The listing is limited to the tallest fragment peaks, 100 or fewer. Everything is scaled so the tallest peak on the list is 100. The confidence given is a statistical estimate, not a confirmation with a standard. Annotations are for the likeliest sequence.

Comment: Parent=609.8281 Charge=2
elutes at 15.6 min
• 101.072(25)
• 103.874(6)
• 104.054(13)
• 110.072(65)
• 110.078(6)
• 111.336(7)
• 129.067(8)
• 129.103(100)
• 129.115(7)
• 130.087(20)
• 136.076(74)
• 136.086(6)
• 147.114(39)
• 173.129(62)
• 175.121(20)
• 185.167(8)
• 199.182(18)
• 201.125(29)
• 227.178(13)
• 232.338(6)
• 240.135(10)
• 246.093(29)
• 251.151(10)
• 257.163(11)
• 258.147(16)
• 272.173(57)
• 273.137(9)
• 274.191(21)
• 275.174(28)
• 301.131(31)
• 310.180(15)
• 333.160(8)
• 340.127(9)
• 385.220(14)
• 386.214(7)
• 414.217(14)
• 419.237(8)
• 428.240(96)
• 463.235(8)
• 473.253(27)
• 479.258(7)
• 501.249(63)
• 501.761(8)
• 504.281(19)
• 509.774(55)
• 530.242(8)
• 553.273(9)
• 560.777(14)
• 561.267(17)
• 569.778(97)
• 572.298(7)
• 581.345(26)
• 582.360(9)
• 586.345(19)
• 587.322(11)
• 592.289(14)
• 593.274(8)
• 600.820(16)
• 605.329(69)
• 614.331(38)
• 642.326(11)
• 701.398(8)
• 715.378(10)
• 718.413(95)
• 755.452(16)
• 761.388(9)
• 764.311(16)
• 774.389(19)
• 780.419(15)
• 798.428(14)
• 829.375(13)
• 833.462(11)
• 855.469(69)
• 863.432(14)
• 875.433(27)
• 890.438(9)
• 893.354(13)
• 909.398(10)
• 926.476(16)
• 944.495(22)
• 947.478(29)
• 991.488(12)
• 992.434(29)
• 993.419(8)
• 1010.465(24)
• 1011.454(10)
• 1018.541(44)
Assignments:
147.11	y1 +K
275.17	y2 +Q
504.28	y4 +TQ
605.33	y5 +T
718.41	y6 +L
855.47	y7 +H
428.24	y7^2
1018.54	y8 +Y
509.77	y8^2
201.13	b2 +SL
501.25	b4 +YH
614.33	b5 +L
715.38	b6 +T
944.50	b8 +TQ
129.10	y1-18
130.09	y1-17
257.16	y2-18
258.15	y2-17
385.22	y3-18
587.32	y5-18
701.40	y6-17
419.24	y7-18^2
798.43	b7-18
926.48	b8-18
173.13	a2
473.25	a4
600.82	precursor-18^2
251.15	internal HL
273.14	internal YH-28
301.13	internal YH
414.22	internal LYH
101.07	imm. Q
110.07	imm. H
136.08	imm. Y
ID: SLYHLTTQQK
Confidence: 0.99
Also possible: -
PTMs: none; Elemental formula: C54H87N15O17; Monoisotopic mass: 1217.6404 Da; Mass error: +1.0 ppm; Matched intensity: 60%; Backbone bonds with an ion: 7 of 9; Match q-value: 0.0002; Order not fixed by the main ion series: S1-L2, T7-Q8

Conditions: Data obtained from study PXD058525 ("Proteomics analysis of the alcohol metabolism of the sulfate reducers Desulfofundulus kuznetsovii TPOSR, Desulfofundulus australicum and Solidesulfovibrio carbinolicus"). Sample conditions: material: cells; genotype: wild type; treatment: electron donor: methanol; dose: 20 mM; medium: sulfate basal medium with cobalt and vitamin B12; time: mid-exponential phase. Enzyme used for proteolysis: trypsin. Fragmentation by HCD; spectra measured on Orbitrap Exploris 480.